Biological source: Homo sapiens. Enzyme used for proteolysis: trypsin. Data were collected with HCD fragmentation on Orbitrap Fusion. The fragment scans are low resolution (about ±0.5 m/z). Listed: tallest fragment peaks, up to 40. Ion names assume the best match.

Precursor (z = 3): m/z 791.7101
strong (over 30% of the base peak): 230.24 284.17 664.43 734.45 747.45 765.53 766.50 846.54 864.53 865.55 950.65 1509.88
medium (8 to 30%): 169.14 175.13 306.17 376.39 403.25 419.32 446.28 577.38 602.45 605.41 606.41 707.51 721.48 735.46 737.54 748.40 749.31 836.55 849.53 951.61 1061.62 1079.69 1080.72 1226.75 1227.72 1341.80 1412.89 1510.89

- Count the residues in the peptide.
  Number of residues: 19.

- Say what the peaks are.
  y1+ +R 175.13
y2+ +M 306.17
y3+ +L 419.32
y5+ +SV 605.41
y6+ +E 734.45
y7+ +D 849.53
y8+ +T 950.65
y9+ +E 1079.69
y10+ +F 1226.75
y11+ +D 1341.80
y12+ +A 1412.89
y13+ +P 1509.88
b2+ +(+229.16)-ES 446.28
b3+ +M 577.38
b4+ +S 664.43
b5+ +T 765.53
b6+ +V 864.53
y9-H2O+ 1061.62
b5-H2O+ 747.45
a5+ 737.54
a6+ 836.55
b6-H2O+ or y15-H2O++ 846.54
y6+ iso1 735.46
b5-H2O+ iso1 748.40
b5+ iso1 766.50
b6+ iso1 865.55
y8+ iso1 951.61
y9+ iso1 1080.72
y10+ iso1 1227.72
y13+ iso1 1510.89

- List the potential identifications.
  #1 (+229.16)-ESMSTVPADFETDESVLMR 0.99

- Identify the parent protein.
  Histone RNA hairpin-binding protein (SLBP, Q14493), residues 119 to 137.

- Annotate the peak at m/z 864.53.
  Ion b6+ is the peak at m/z 864.53: the first 6 residues (ESMSTV), charge 1+.

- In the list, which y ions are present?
  y1, y2, y3, y5, y6, y7, y8, y9, y10, y11, y12 and y13.

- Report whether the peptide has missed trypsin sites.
  Zero.